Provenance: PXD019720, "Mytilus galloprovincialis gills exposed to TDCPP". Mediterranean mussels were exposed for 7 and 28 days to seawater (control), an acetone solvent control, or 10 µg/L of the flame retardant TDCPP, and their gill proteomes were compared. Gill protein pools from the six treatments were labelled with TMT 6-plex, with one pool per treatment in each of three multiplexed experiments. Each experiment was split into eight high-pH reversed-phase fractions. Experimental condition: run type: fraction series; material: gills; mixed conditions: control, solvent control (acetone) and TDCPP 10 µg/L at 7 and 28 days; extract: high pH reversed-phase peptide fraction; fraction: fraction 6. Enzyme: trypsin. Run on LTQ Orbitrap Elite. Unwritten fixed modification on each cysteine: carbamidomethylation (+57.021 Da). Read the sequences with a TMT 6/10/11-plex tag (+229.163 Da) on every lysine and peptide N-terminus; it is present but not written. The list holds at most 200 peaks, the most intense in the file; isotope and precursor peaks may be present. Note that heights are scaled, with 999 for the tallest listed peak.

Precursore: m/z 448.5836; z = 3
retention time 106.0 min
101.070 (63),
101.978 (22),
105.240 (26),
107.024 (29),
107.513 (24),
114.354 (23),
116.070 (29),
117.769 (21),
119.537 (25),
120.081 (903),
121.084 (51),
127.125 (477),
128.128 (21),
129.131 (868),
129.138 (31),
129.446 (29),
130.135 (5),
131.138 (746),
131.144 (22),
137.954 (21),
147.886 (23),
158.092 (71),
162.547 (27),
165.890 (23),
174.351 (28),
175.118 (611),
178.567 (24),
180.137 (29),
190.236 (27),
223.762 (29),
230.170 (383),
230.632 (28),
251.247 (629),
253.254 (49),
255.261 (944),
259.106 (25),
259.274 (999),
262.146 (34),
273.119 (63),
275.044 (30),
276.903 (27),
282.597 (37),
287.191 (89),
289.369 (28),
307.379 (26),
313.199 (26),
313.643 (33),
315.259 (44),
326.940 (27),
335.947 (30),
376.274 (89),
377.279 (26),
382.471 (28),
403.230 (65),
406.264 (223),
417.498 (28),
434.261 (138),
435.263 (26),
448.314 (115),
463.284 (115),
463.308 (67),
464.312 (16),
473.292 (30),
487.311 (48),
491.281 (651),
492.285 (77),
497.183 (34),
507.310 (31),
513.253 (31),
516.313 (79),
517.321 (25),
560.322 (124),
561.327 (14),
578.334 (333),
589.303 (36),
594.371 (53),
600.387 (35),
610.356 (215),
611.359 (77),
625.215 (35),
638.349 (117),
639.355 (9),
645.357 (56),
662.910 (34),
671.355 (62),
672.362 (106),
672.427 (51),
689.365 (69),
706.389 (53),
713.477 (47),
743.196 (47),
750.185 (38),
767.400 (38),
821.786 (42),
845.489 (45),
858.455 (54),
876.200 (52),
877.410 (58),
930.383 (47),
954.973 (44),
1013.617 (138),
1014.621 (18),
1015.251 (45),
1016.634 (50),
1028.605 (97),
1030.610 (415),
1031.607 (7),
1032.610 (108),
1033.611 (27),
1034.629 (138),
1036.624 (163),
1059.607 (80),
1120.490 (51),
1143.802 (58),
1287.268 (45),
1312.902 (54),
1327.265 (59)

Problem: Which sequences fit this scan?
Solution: GFGFQDSK, very strong, 99%

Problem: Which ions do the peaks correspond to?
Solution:
imm(Q): 101.070
imm(F): 120.081
imm(F) M+1: 121.084
reporter ion: 127.125
reporter ion: 128.128
reporter ion: 129.131
reporter ion: 129.138
reporter ion: 130.135
reporter ion: 131.138
reporter ion: 131.144
cleaved tag: 230.170
b1: 287.191
y1: 376.274
y1 M+1: 377.279
a2: 406.264
b2: 434.261
b2 M+1: 435.263
a3: 463.284
y2: 463.308
y2 M+1: 464.312
b3: 491.281
b3 M+1: 492.285
y3-H2O: 560.322
y3-H2O M+1: 561.327
y3: 578.334
a4: 610.356
a4 M+1: 611.359
b4: 638.349
b4 M+1: 639.355
y4-NH3: 689.365
y4: 706.389

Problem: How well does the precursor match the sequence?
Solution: The theoretical m/z is 448.5835, which gives an error of +0.2 ppm.

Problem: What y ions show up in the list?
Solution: y1, y2, y3 and y4.

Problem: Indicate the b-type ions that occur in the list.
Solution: b1, b2, b3 and b4.